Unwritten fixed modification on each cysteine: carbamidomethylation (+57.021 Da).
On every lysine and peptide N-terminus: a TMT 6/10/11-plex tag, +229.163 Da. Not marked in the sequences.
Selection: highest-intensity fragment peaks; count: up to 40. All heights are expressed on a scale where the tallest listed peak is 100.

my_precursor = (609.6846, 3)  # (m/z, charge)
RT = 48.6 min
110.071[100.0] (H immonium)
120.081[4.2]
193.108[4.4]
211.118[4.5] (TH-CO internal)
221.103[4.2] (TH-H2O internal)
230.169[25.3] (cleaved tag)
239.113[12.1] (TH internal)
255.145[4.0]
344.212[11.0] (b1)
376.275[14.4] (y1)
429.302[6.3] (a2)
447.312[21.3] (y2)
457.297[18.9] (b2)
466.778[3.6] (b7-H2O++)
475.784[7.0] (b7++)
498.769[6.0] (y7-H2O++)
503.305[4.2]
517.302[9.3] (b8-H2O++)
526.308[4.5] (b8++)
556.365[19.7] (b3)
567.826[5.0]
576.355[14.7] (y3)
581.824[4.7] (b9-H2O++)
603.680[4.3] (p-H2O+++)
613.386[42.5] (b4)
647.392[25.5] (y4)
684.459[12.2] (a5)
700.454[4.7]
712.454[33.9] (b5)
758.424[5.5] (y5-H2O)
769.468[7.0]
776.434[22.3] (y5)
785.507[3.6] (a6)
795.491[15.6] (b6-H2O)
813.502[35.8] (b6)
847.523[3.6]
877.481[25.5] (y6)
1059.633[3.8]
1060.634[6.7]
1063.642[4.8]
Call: NLVGVTHTEAEAK (99%)
Mods: only the fixed ones
Calculated monoisotopic mass: 1826.0304 Da
Mass error: +0.9 ppm
Protein match: Cytochrome c1, heme protein, mitochondrial (Cyt-c1, Q9VRL0)
Measured neutral mass: 1826.032 Da

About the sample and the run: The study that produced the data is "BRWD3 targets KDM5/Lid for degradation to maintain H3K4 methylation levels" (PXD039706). This one is from Drosophila melanogaster. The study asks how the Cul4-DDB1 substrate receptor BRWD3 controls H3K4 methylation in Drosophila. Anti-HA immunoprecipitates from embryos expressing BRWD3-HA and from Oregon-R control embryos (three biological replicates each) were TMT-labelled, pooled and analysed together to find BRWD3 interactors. Experimental condition: material: embryos; time: 18-24 h after egg laying; extract: anti-HA immunoprecipitation; mixed conditions: BRWD3-HA IP and Oregon-R control IP, 3 replicates each. Digest: trypsin. The instrument was Orbitrap Fusion, and the fragmentation method was HCD.